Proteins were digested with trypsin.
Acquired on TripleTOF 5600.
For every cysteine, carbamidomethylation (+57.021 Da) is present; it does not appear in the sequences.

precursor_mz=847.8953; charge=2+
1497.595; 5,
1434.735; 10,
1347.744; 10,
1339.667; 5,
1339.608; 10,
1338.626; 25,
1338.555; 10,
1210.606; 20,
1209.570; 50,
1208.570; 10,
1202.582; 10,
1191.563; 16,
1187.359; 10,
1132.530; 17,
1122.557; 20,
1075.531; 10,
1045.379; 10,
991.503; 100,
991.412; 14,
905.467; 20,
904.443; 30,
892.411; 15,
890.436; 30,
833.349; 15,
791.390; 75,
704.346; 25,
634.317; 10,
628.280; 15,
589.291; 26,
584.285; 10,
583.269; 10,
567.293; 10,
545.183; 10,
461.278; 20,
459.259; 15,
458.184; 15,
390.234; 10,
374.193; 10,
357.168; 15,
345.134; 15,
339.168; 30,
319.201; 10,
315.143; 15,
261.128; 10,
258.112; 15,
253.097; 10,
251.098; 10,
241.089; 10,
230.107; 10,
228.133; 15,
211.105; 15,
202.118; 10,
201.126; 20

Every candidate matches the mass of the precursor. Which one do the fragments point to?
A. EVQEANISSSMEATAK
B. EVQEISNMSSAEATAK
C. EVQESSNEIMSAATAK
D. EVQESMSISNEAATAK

Option: D; peptide: EVQESMSISNEAATAK.

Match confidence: 99%
Peak annotations:
201.126 a2+
211.105 b2-H2O+
228.133 internal VQ
319.201 y3+
339.168 b3-H2O+
390.234 y4+
461.278 y5+
704.346 y7+
791.390 y8+
991.503 y10+
1122.557 y11+
1191.563 y12-H2O+
1209.570 y12+
1338.626 y13+